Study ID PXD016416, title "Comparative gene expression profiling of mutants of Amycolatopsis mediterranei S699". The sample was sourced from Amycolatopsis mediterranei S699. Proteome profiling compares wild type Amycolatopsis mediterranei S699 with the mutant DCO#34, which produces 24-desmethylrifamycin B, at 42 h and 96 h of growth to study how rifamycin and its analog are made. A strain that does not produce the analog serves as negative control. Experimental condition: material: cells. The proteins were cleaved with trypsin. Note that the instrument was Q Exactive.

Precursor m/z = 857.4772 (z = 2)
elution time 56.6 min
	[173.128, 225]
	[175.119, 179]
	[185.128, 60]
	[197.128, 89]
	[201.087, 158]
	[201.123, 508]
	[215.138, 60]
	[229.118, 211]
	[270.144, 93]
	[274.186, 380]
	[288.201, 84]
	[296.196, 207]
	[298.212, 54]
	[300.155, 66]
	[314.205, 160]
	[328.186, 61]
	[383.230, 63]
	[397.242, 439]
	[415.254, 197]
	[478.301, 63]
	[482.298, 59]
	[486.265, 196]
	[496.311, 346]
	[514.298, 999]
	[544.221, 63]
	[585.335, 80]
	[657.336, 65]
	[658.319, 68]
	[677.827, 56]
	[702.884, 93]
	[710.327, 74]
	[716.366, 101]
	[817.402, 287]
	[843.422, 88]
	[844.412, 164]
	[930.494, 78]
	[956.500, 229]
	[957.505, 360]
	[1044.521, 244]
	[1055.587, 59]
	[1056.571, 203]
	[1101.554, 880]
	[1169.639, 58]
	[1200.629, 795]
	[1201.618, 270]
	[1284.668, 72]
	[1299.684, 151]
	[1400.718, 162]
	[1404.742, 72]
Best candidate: TVITVVGNLTSDPELR [very strong]
Mods: none | Molecular formula: C74H128N20O26 | Theoretical neutral mass: 1712.9309 Da | Explained intensity: 64% | Cleavages seen: 11 of 15 | Protein: Single-stranded DNA-binding protein (RAM_47675, A0A9R0UKH7) | Residues: 5-20 | Protein's organism: Amycolatopsis mediterranei | Measured neutral mass: 1712.940 Da | Specificity: one end was not made by the enzyme
Assignments:
ion	m/z
y1	175.119
y2	288.201
y4	514.298
y6	716.366
y7	817.402
y8	930.494
y9	1044.521
y10	1101.554
y12	1299.684
y13	1400.718
b2	201.123
b3	314.205
b4	415.254
b12	1200.629
b3-18	296.196
b4-18	397.242
b5-18	496.311
a2	173.128
internal IT-18	197.128
internal IT	215.138